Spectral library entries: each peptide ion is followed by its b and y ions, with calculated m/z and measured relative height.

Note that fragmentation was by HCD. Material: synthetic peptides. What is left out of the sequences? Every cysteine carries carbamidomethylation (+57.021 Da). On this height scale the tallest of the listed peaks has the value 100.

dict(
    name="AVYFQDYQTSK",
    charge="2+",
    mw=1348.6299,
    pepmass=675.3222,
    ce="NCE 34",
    peakList=[(147.113, 17, "y(1)"), (171.113, 64, "b(2)"), (234.145, 24, "y(2)"), (334.176, 27, "b(3)"), (335.193, 57, "y(3)"), (463.251, 25, "y(4)"), (508.738, 6, "y(8)^2+"), (626.314, 57, "y(5)"), (741.341, 77, "y(6)"), (869.400, 100, "y(7)"), (1016.468, 96, "y(8)"), (1179.532, 49, "y(9)")]
)

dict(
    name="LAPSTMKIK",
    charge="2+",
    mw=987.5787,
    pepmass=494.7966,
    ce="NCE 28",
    peakList=[(147.113, 5, "y(1)"), (185.128, 9, "b(2)"), (260.197, 1, "y(2)"), (402.736, 100, "y(7)^2+"), (438.255, 7, "y(8)^2+"), (519.332, 1, "y(4)"), (620.380, 6, "y(5)"), (707.412, 12, "y(6)"), (804.465, 29, "y(7)"), (875.502, 3, "y(8)")]
)

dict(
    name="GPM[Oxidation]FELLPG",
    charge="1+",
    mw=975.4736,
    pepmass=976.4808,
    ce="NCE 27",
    peakList=[(173.092, 2, "y(2)"), (302.117, 10, "b(3)"), (449.185, 8, "b(4)"), (578.228, 22, "b(5)"), (675.371, 3, "y(6)"), (691.312, 58, "b(6)"), (804.396, 100, "b(7)"), (901.449, 3, "b(8)")]
)

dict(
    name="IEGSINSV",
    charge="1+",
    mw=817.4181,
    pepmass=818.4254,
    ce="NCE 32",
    peakList=[(205.118, 19, "y(2)"), (243.134, 88, "b(2)"), (300.155, 45, "b(3)"), (319.161, 33, "y(3)"), (387.187, 100, "b(4)"), (500.271, 17, "b(5)"), (614.314, 26, "b(6)"), (701.346, 14, "b(7)")]
)

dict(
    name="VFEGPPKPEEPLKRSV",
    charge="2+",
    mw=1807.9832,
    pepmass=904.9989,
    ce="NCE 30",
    peakList=[(247.144, 19, "b(2)"), (361.219, 12, "y(3)"), (376.187, 5, "b(3)"), (433.208, 6, "b(4)"), (530.261, 7, "b(5)"), (640.372, 6, "y(11)^2+"), (688.898, 93, "y(12)^2+"), (699.451, 34, "y(6)"), (717.409, 86, "y(13)^2+"), (755.409, 11, "b(7)"), (781.930, 30, "y(14)^2+"), (802.943, 9, "b(14)^2+"), (828.494, 11, "y(7)"), (855.465, 50, "y(15)^2+"), (1054.589, 100, "y(9)"), (1110.547, 8, "b(10)"), (1182.684, 6, "y(10)"), (1279.737, 30, "y(11)"), (1376.790, 9, "y(12)"), (1433.811, 9, "y(13)")]
)

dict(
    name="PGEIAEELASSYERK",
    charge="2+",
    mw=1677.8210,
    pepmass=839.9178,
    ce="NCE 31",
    peakList=[(147.113, 1, "y(1)"), (155.081, 9, "b(2)"), (284.124, 45, "b(3)"), (303.214, 6, "y(2)"), (397.208, 23, "b(4)"), (468.245, 10, "b(5)"), (595.320, 3, "y(4)"), (597.288, 9, "b(6)"), (641.817, 3, "y(11)^2+"), (682.352, 7, "y(5)"), (698.359, 5, "y(12)^2+"), (726.330, 11, "b(7)"), (762.881, 4, "y(13)^2+"), (766.865, 4, "b(14)^2+"), (769.384, 17, "y(6)"), (791.391, 6, "y(14)^2+"), (839.415, 33, "b(8)"), (840.421, 100, "y(7)"), (910.452, 4, "b(9)"), (953.505, 21, "y(8)"), (1082.548, 23, "y(9)"), (1211.590, 23, "y(10)"), (1282.627, 37, "y(11)"), (1395.711, 8, "y(12)"), (1581.776, 2, "y(14)")]
)